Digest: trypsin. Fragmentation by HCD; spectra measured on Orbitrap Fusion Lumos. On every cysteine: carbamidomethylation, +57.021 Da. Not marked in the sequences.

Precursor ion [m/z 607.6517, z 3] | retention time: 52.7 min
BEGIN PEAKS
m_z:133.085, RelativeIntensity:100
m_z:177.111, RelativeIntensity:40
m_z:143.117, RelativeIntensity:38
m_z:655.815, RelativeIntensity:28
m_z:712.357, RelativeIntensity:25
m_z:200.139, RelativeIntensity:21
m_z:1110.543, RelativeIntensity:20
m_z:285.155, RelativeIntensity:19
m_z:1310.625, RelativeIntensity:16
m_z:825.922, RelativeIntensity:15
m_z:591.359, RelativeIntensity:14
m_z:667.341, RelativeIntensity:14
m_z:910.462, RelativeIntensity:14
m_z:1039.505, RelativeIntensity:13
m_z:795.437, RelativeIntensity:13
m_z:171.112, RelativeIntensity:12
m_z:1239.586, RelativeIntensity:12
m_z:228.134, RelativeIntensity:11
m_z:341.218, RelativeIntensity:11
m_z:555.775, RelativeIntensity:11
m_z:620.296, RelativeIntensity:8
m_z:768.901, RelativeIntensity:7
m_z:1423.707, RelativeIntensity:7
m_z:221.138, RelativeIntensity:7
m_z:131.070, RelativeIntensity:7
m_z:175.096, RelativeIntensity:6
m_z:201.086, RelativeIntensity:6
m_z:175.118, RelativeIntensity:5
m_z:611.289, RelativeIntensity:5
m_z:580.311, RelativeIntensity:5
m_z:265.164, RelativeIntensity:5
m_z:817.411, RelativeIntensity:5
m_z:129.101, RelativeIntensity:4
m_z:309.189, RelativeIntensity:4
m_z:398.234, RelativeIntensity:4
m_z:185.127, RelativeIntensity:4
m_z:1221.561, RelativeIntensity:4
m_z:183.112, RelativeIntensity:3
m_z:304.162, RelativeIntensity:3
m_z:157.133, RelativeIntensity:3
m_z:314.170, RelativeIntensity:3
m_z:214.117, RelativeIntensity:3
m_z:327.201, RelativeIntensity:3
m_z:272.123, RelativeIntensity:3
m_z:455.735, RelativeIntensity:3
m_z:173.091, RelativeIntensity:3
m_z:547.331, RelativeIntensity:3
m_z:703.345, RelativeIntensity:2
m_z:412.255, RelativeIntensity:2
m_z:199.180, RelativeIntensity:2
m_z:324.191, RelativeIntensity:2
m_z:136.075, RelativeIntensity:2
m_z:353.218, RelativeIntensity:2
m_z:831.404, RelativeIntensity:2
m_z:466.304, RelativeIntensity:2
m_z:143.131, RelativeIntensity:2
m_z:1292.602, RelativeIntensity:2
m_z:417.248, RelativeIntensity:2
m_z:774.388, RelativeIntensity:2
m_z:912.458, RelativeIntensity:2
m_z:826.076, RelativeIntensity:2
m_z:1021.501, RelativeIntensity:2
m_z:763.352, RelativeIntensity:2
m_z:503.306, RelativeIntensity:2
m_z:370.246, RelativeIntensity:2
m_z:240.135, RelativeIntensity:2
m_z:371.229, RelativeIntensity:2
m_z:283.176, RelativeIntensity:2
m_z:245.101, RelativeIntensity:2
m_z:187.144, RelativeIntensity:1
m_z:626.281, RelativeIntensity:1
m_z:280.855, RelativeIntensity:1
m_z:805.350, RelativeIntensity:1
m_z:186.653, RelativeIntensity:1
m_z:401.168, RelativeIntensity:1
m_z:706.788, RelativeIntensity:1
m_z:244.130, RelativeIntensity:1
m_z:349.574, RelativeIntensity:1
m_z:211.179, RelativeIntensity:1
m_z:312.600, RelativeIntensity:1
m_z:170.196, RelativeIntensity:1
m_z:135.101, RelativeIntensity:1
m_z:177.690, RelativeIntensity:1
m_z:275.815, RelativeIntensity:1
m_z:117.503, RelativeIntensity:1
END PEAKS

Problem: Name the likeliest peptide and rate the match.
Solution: {"AVNLLAEAEDKSYIER": 0.99}

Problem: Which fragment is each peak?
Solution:
  143.117 a(2)
  655.815 y(11) 2+
  712.357 y(12) 2+
  200.139 NL-CO internal
  1110.543 y(9)
  285.155 b(3)
  1310.625 y(11)
  825.922 y(14) 2+
  667.341 y(5)
  910.462 y(7)
  1039.505 y(8)
  795.437 y(6)
  171.112 b(2)
  1239.586 y(10)
  228.134 NL internal
  341.218 NLL internal
  555.775 y(9) 2+
  620.296 y(10) 2+
  768.901 y(13) 2+
  1423.707 y(12)
  201.086 AE internal
  175.118 y(1)
  611.289 y(10)-H2O 2+
  580.311 y(4)
  817.411 y(14)-NH3 2+
  185.127 LA internal
  304.162 y(2)
  157.133 LA-CO internal
  314.170 LAE internal
  214.117 VN internal
  327.201 VNL internal
  272.123 AEA internal
  455.735 y(7) 2+
  173.091 AE-CO internal
  703.345 y(12)-H2O 2+
  412.255 NLLA internal
  136.075 imm(Y)
  1292.602 y(11)-H2O
  417.248 y(3)
  1021.501 y(8)-H2O
  401.168 AEAE internal
  244.130 DK internal

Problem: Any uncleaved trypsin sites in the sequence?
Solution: Total missed: 1 (after K11).

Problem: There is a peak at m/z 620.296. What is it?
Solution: m/z 620.296 represents y(10) 2+, namely the last 10 residues (EAEDKSYIER), charge 2+.

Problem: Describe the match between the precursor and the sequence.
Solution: A theoretical m/z of 607.6511 puts the error at +0.9 ppm.